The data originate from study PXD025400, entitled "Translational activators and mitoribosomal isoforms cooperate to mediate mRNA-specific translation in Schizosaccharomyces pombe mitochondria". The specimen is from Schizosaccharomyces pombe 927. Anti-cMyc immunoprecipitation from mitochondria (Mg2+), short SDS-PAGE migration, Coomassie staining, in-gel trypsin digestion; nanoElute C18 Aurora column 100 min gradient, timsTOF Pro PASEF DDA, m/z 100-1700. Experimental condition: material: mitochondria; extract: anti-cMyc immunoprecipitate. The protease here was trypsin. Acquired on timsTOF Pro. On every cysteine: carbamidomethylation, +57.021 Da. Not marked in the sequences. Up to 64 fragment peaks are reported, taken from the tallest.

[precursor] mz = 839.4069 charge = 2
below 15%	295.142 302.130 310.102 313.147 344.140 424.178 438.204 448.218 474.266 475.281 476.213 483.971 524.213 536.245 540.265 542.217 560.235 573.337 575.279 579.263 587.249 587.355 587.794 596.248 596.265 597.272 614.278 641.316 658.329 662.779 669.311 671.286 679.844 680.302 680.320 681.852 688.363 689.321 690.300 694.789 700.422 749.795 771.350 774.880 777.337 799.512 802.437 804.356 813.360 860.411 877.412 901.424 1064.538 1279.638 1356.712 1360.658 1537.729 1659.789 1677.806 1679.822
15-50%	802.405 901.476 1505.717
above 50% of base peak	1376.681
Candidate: TAEPSQYVNDVEVAR
Reliability: confident
PTMs: none
Elemental formula: C71H112N20O27
Share of listed intensity explained: 69%
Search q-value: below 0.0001
Protein: Protein lsd90 (lsd90, A9ZLL8)
Location: 569-583
Residues the ladder does not order: T1-A2, S5-Q6, E12-R15
Fragment annotation:
1376.681  y12
802.405  y7
901.476  y8
1505.717  y13
573.337  y5
1064.538  y9
1677.806  p
474.266  y4
302.130  b3
575.279  int PSQYV
777.337  b7
679.844  y12-H2O++
688.363  y6
587.794  y10-H2O++
476.213  int PSQY
614.278  b6
680.320  y12-NH3++
689.321  int PSQYVN
596.265  b6-H2O
1279.638  y11